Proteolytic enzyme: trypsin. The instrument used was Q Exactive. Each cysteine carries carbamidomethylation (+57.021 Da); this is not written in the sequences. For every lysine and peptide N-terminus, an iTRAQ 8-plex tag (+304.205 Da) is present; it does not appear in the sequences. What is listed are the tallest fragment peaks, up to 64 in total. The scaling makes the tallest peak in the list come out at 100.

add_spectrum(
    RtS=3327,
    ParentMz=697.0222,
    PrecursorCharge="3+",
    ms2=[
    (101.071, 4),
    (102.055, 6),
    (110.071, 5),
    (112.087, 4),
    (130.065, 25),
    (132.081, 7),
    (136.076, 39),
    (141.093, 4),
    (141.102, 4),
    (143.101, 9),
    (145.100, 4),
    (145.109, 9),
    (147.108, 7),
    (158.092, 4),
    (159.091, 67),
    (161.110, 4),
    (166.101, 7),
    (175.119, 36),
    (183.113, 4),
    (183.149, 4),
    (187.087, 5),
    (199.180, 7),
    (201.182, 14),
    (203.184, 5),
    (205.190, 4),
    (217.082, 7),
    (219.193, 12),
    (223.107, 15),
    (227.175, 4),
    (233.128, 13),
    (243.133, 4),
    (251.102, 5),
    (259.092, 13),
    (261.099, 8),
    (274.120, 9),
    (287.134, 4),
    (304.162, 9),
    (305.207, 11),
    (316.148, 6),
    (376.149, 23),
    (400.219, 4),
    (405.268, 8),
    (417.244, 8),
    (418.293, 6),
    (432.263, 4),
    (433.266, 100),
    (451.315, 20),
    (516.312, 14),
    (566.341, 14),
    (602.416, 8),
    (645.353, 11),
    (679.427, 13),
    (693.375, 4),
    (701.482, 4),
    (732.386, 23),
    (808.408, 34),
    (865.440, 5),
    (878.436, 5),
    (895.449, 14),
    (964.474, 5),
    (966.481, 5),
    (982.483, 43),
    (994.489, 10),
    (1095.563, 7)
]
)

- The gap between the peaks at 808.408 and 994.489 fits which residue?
  Between the peaks lies a gap of 186.081, matching tryptophan (W), for which the residue mass is 186.079.

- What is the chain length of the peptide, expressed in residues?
  The peptide is 14 residues long.

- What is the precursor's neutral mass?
  The m/z less the proton mass (1.00728), all multiplied by 3, is 2088.045 Da.

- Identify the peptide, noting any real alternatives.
  QPYDWLSYSEVIER, firm, 99%

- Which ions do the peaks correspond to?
  433.266 (b1); 159.091 (W immonium); 982.483 (y8); 136.076 (Y immonium); 175.119 (y1); 808.408 (b4); 732.386 (y6); 376.149 (int. PYD); 223.107 (int. SY-CO); 895.449 (y7); 516.312 (y4); 645.353 (y5); 994.489 (b5); 304.162 (y2); 417.244 (y3); 1095.563 (y9); 217.082 (int. SE); 102.055 (E immonium); 316.148 (int. SEV); 964.474 (y8-H2O); 251.102 (int. SY); 287.134 (y2-NH3); 101.071 (Q immonium); 158.092 (y1-NH3); 400.219 (y3-NH3); 243.133 (int. IE); 112.087 (R-NH3 immonium)

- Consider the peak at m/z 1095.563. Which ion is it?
  The peak at m/z 1095.563 comes from y9, that is, the last 9 residues (LSYSEVIER), charge 1+.

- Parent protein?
  Long-chain-fatty-acid--CoA ligase (ACSL1b, A0A142G5I3), residues 116 to 129.

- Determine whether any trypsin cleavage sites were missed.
  None.

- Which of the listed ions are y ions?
  y1, y2, y3, y4, y5, y6, y7, y8 and y9.